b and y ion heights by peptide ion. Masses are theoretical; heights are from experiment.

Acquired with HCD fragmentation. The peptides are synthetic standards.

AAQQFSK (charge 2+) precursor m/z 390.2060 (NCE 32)
143.081|77 "b2"
147.113|71 "y1"
234.145|100 "y2"
271.140|7 "b3"
319.169|3 "y5²⁺"
354.687|2 "y6²⁺"
381.213|100 "y3"
399.199|2 "b4"
509.272|54 "y4"
637.330|54 "y5"
708.367|54 "y6"

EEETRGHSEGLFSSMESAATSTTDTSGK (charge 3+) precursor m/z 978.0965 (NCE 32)
147.113|7 "y1"
204.134|12 "y2"
291.166|16 "y3"
392.214|32 "y4"
420.186|4 "b7²⁺"
463.702|10 "b8²⁺"
507.241|15 "y5"
528.223|16 "b9²⁺"
556.734|100 "b10²⁺"
608.289|24 "y6"
613.276|65 "b11²⁺"
645.284|7 "b5"
686.810|36 "b12²⁺"
709.336|23 "y7"
730.326|26 "b13²⁺"
773.842|16 "b14²⁺"
796.368|39 "y8"
839.362|36 "b15²⁺"
839.364|36 "b7"
897.416|47 "y9"
903.884|24 "b16²⁺"
926.396|11 "b8"
947.400|16 "b17²⁺"
968.453|55 "y10"
982.918|7 "b18²⁺"
1018.437|9 "b19²⁺"
1039.490|27 "y11"
1055.439|12 "b9"
1112.460|12 "b10"
1112.477|12 "b21²⁺"
1126.522|46 "y12"
1225.544|21 "b11"
1255.565|30 "y13"
1372.613|9 "b12"
1386.605|11 "y14"
1473.637|10 "y15"
1560.669|10 "y16"

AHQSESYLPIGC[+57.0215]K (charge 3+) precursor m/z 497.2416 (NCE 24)
147.113|1 "y1"
209.103|1 "b2"
287.655|53 "y5²⁺"
307.143|2 "y2"
320.638|1 "b6²⁺"
337.162|2 "b3"
344.197|4 "y6²⁺"
364.165|11 "y3"
402.170|5 "b7²⁺"
424.194|1 "b4"
425.728|1 "y7²⁺"
458.712|3 "b8²⁺"
477.249|8 "y4"
507.238|1 "b9²⁺"
553.237|3 "b5"
574.302|100 "y5"
640.269|11 "b6"
672.306|3 "b12²⁺"
687.386|5 "y6"
803.332|41 "b7"
850.449|1 "y7"
916.416|13 "b8"
937.481|1 "y8"

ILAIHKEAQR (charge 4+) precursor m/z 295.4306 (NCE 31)
175.119|14 "y1"
227.175|1 "b2"
256.809|3 "y6³⁺"
294.503|1 "y7³⁺"
303.178|4 "y2"
316.180|6 "y5²⁺"
374.215|18 "y3"
384.709|100 "y6²⁺"
441.251|9 "y7²⁺"
476.770|21 "y8²⁺"
503.257|46 "y4"
631.352|66 "y5"
768.411|15 "y6"

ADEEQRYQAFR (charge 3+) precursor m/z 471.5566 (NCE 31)
175.119|20 "y1"
187.071|23 "b2"
322.187|6 "y2"
393.224|11 "y3"
420.727|8 "y6²⁺"
484.757|41 "y7²⁺"
521.283|7 "y4"
549.278|44 "y8²⁺"
613.799|100 "y9²⁺"
671.313|75 "y10²⁺"
684.346|7 "y5"

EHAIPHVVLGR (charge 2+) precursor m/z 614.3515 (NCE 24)
175.119|4 "y1"
232.140|2 "y2"
267.109|16 "b2"
338.146|31 "b3"
345.224|2 "y3"
389.240|2 "y7²⁺"
444.293|3 "y4"
451.230|32 "b4"
481.301|3 "y9²⁺"
543.361|1 "y5"
549.830|11 "y10²⁺"
680.420|2 "y6"
777.473|100 "y7"
784.410|2 "b7"
890.557|11 "y8"
961.594|23 "y9"
996.562|1 "b9"

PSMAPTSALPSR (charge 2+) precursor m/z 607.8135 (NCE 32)
175.119|2 "y1"
185.092|18 "b2"
316.133|26 "b3"
359.204|5 "y3"
387.170|16 "b4"
414.732|9 "y8²⁺"
450.251|2 "y9²⁺"
472.288|3 "y4"
484.222|1 "b5"
543.325|3 "y5"
630.357|5 "y6"
731.405|6 "y7"
743.339|1 "b8"
828.457|100 "y8"
856.423|1 "b9"
899.495|22 "y9"
1030.535|14 "y10"
1117.567|15 "y11"

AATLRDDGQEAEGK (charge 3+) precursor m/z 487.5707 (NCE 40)
143.081|37 "b2"
147.113|38 "y1"
204.134|100 "y2"
244.129|6 "b3"
333.177|21 "y3"
404.214|26 "y4"
533.257|21 "y5"
552.749|3 "y10²⁺"
609.291|12 "y11²⁺"
659.815|29 "y12²⁺"
695.334|14 "y13²⁺"
718.337|8 "y7"
743.368|3 "b7"
800.390|5 "b8"
928.448|5 "b9"

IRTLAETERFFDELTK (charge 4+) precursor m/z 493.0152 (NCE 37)
135.600|1 "b2²⁺"
147.113|56 "y1"
186.124|6 "b3²⁺"
242.666|2 "b4²⁺"
248.160|78 "y2"
270.192|33 "b2"
278.184|1 "b5²⁺"
342.706|1 "b6²⁺"
361.245|20 "y3"
371.240|78 "b3"
484.324|100 "b4"
490.287|22 "y4"
528.280|9 "y8²⁺"
535.801|10 "b9²⁺"
555.361|73 "b5"
592.801|13 "y9²⁺"
605.314|14 "y5"
609.336|2 "b10²⁺"
619.323|1 "y15³⁺"
643.325|38 "y10²⁺"
682.870|1 "b11²⁺"
684.404|16 "b6"
707.846|17 "y11²⁺"
740.383|11 "b12²⁺"
743.365|7 "y12²⁺"
752.383|5 "y6"
804.904|2 "b13²⁺"
899.451|5 "y7"
914.494|1 "b8"

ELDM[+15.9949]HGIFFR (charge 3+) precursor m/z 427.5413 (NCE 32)
175.119|34 "y1"
235.132|5 "y3²⁺"
243.134|2 "b2"
322.187|35 "y2"
388.714|99 "y6²⁺"
462.231|18 "y7²⁺"
469.256|86 "y3"
519.745|29 "y8²⁺"
576.287|3 "y9²⁺"
582.340|19 "y4"
639.361|100 "y5"
776.420|36 "y6"

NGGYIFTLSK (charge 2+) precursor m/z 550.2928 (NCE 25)
147.113|6 "y1"
172.072|57 "b2"
229.093|56 "b3"
234.145|21 "y2"
347.229|10 "y3"
354.718|3 "y6²⁺"
392.156|35 "b4"
436.250|6 "y7²⁺"
448.277|24 "y4"
464.761|1 "y8²⁺"
493.271|3 "y9²⁺"
505.241|7 "b5"
595.345|100 "y5"
652.309|1 "b6"
708.429|100 "y6"
753.357|1 "b7"
866.441|1 "b8"
871.492|39 "y7"
928.514|41 "y8"
953.473|1 "b9"
985.535|28 "y9"

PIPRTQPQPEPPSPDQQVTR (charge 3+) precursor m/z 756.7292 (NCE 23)
175.119|1 "y1"
211.144|12 "b2"
276.167|1 "y2"
347.206|1 "b6²⁺"
395.732|1 "b7²⁺"
422.220|1 "y7²⁺"
459.761|17 "b8²⁺"
464.298|1 "b4"
503.294|1 "y4"
508.288|2 "b9²⁺"
514.262|1 "y9²⁺"
562.788|100 "y10²⁺"
572.809|35 "b10²⁺"
621.336|5 "b11²⁺"
631.352|1 "y5"
669.862|1 "b12²⁺"
675.836|15 "y12²⁺"
693.404|4 "b6"
713.378|2 "b13²⁺"
788.392|3 "y14²⁺"
819.418|1 "b15²⁺"
843.432|3 "y7"
918.516|13 "b8"
930.464|1 "y8"
1027.517|5 "y9"
1029.522|20 "y18²⁺"
1124.569|24 "y10"
1144.611|24 "b10"
1253.612|1 "y11"
1350.665|6 "y12"

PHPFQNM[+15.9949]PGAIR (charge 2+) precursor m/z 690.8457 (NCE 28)
175.119|3 "y1"
235.119|100 "b2"
288.203|1 "y2"
451.729|1 "y8²⁺"
479.240|1 "b4"
513.314|7 "y5"
573.790|39 "y10²⁺"
642.319|14 "y11²⁺"
660.350|1 "y6"
774.393|4 "y7"
902.451|4 "y8"
1049.520|5 "y9"
1146.572|85 "y10"

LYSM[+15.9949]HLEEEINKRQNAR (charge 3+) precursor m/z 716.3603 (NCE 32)
175.119|14 "y1"
277.155|20 "b2"
360.199|3 "y3"
364.187|10 "b3"
386.730|2 "y6²⁺"
488.258|3 "y4"
500.294|19 "y8²⁺"
564.815|19 "y9²⁺"
629.337|29 "y10²⁺"
648.281|6 "b5"
693.858|74 "y11²⁺"
750.400|100 "y12²⁺"
761.365|2 "b6"
818.929|79 "y13²⁺"
892.447|8 "y14²⁺"
935.963|32 "y15²⁺"
986.981|2 "b16²⁺"
1017.495|7 "y16²⁺"